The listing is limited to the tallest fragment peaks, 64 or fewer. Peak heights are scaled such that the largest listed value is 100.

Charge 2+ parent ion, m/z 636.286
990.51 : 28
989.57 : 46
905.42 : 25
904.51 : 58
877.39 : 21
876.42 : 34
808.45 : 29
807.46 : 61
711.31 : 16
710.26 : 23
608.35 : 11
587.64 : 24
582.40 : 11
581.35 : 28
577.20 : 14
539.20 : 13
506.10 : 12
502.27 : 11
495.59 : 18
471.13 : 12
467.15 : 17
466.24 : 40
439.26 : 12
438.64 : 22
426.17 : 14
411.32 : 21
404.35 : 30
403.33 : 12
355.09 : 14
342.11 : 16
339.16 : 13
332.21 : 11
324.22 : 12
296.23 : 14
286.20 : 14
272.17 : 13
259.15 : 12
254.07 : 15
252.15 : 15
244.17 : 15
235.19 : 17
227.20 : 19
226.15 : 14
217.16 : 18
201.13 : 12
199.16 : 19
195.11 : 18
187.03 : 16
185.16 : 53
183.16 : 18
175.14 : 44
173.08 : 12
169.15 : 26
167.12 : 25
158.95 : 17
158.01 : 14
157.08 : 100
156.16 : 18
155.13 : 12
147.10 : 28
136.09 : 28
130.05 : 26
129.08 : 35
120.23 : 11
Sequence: ALLS[+79.9663]PEDYQR (confidence 99%)
Intensity explained: 43%; Protein match: RanBP-type and C3HC4-type zinc finger-containing protein 1 (Rbck1, Q9WUB0); Location: 341-350; Observed mass: 1270.557 Da
Assignments:
175.14 y1
466.24 y3
581.35 y4
710.26 y5
807.46 y6
404.35 y6 2+
185.16 b2
286.20 y2-NH3
876.42 y7-H3PO4
989.57 y8-H3PO4
167.12 b2-H2O
157.08 a2
136.09 imm Y
582.40 y4 isotope
808.45 y6 isotope
877.39 y7-H3PO4 isotope
990.51 y8-H3PO4 isotope

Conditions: The sample comes from Mus musculus. Analysis was carried out on Orbitrap Fusion Lumos. MS2 resolution: low (0.5 m/z tolerance).